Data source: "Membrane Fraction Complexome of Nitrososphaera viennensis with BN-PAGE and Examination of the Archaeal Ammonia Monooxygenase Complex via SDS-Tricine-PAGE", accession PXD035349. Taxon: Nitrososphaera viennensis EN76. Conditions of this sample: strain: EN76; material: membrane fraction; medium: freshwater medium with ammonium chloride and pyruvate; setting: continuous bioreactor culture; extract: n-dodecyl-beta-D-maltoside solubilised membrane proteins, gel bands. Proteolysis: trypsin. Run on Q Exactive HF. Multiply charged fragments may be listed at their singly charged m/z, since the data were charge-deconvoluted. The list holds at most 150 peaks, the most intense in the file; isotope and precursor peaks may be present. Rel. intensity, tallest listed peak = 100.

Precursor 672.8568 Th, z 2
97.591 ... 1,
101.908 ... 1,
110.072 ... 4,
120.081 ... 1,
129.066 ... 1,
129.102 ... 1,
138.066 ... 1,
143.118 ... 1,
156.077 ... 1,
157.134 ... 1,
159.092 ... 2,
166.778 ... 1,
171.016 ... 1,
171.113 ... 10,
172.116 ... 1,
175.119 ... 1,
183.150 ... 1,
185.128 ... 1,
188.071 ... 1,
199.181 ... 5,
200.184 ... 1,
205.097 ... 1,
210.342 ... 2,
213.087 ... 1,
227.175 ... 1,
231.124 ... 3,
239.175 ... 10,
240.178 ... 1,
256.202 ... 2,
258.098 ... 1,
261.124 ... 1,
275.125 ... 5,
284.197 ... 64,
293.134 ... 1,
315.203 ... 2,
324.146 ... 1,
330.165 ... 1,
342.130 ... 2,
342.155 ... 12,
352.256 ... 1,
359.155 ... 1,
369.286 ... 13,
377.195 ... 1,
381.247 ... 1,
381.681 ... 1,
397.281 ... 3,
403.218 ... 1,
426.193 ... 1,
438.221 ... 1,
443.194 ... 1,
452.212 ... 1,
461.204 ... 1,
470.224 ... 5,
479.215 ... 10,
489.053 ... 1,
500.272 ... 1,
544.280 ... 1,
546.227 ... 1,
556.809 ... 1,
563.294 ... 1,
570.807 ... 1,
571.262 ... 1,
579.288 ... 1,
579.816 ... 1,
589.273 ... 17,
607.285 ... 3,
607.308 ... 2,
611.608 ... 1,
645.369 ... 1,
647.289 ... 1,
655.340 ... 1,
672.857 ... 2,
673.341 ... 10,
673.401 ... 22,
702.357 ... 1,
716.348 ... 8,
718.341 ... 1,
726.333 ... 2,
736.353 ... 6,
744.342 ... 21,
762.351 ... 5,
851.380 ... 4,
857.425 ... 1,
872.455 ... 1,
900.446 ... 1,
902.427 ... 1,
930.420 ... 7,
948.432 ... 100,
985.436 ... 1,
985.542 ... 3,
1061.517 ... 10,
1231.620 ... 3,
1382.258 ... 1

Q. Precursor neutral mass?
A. The neutral mass is 1343.699 Da, from (m/z − 1.00728) × 2.

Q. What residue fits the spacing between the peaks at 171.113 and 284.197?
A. The peaks are 113.084 apart, matching leucine or isoleucine (L/I) with residue mass 113.084.

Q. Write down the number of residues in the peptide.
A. Number of residues: 11.

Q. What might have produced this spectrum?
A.
#1 IGLIPDEKHHW: 0.99

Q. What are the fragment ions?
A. y7 (948.432) | b3 (284.197) | internal PDEKHH (744.342) | a4 (369.286) | y2 (342.155) | b2 (171.113) | y3 (479.215) | y8 (1061.517) | y7-H2O (930.420) | y5 (736.353) | internal HH (275.125) | internal LI-CO (199.181) | internal PDEK (470.224) | Imm-H (110.072) | y6 (851.380) | b4 (397.281) | y10 (1231.620) | b9-H2O (985.542) | internal PDEKH (607.285) | a3 (256.202) | precursor^2 (672.857) | Imm-W (159.092) | y4 (607.308) | internal PDE (342.130) | y1 (205.097) | internal PD (213.087) | y3-H2O (461.204) | y2-H2O (324.146) | y9-NH3^2 (579.288) | y6^2 (426.193) | b2+i (172.116) | y5-H2O (718.341) | a2 (143.118) | internal LI (227.175) | internal LI-CO+i (200.184) | b10^2 (570.807) | internal KHH (403.218) | internal GLIP (381.247)

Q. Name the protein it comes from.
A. Uncharacterized protein (NVIE_004540, A0A060HGB8), residues 72 to 82.

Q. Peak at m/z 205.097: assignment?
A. The peak at m/z 205.097 is assigned to y1, which represents the last residue (W), charge 1+.

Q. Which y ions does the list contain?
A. y1, y2, y3, y4, y5, y6, y7, y8 and y10.